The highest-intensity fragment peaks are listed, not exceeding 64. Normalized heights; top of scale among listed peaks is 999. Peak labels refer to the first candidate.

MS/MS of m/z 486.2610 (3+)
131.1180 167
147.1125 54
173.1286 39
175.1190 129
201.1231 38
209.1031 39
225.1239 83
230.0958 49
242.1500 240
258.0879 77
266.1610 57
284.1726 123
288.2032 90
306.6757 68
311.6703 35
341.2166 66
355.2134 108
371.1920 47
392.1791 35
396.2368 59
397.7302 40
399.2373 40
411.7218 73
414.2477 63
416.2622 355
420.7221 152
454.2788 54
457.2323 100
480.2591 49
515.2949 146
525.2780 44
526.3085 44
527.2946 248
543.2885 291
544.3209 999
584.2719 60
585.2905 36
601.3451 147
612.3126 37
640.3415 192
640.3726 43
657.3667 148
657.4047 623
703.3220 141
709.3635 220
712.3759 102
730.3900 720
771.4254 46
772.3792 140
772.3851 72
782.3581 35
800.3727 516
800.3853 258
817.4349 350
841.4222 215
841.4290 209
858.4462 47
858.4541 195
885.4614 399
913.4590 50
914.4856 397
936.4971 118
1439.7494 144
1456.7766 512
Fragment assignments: 175.12 y1, 242.15 internal IQ, 288.20 y2, 311.67 b5-H2O 2+, 392.18 b6-NH3 2+, 396.24 b3-H2O, 399.24 y3-NH3, 414.25 b3, 416.26 y3, 457.23 b7 2+, 480.26 p-H2O 3+, 515.29 a4, 525.28 b4-H2O, 526.31 y4-H2O, 527.29 y4-NH3, 543.29 b4, 544.32 y4, 585.29 b9 2+, 640.34 b5, 640.37 y5-NH3, 657.40 y5, 772.38 a6, 782.36 b6-H2O, 800.37 b6, 817.43 y6, 885.46 a7, 913.46 b7, 914.49 y7, 1456.78 p
Sequence: RKEEPC(cam)IQQIR
Estimated probability: 0.99
PTMs: carbamidomethylation on C6 | Molecular formula: C60H105N21O19S | Theoretical neutral mass: 1455.7616 Da | Bonds covered: 8 of 10 | Measured neutral mass: 1455.761 Da | Residues the ladder does not order: R1-E3

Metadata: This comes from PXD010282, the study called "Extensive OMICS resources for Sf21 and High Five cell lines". Species listed for the study: Spodoptera frugiperda and Trichoplusia ni. Sample details: strain: High Five; material: cells; extract: tryptic peptides, high pH reversed-phase prefractionated; method: MaxQuant Andromeda peak list, HCD FTMS. Proteins were digested with trypsin. Processing: isotope clusters collapsed and converted to charge 1; other peaks left as measured.